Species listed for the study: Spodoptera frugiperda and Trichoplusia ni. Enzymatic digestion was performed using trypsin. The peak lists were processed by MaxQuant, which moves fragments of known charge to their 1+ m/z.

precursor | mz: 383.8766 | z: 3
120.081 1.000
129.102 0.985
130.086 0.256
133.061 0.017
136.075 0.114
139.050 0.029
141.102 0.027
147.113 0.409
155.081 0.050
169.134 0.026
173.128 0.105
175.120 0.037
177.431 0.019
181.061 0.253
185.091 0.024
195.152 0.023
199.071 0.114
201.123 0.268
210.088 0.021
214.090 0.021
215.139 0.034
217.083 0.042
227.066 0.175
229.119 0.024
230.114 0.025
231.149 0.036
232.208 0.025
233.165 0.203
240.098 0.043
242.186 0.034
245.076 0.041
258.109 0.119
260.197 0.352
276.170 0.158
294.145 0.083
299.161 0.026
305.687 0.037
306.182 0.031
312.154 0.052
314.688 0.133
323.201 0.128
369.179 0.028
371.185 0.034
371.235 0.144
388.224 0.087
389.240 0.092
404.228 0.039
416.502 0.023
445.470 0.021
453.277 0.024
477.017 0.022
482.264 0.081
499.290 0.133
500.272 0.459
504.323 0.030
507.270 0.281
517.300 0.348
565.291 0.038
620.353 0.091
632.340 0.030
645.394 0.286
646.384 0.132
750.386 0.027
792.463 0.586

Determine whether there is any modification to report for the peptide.
No modification to report.

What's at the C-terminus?
Lysine, i.e. K.

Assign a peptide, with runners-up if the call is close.
EDIFKQELK (99%)

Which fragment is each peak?
120.08 is immonium F, 129.10 is y1-H2O, 792.46 is y6, 500.27 is y4-NH3, 147.11 is y1, 260.20 is y2, 517.30 is y4, 645.39 is y5, 201.12 is int(DI-CO), 130.09 is y1-NH3, 227.07 is b2-H2O, 276.17 is int(FK), 499.29 is y4-H2O, 314.69 is y5-NH3²⁺, 323.20 is y5²⁺, 258.11 is int(QE), 389.24 is y3, 388.22 is y6-NH3²⁺, 240.10 is int(QE-H2O), 217.08 is a2, 245.08 is b2, 404.23 is int(FKQ), 242.19 is y2-H2O, 230.11 is int(QE-CO), 229.12 is int(DI), 453.28 is y7²⁺

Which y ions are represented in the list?
y1, y2, y3, y4, y5, y6 and y7.

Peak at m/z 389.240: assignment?
m/z 389.240: y3, the last 3 residues (ELK), charge 1+.

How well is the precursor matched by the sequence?
Using the theoretical m/z of 383.8765, one obtains an error of +0.2 ppm.

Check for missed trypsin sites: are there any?
1, located after K5.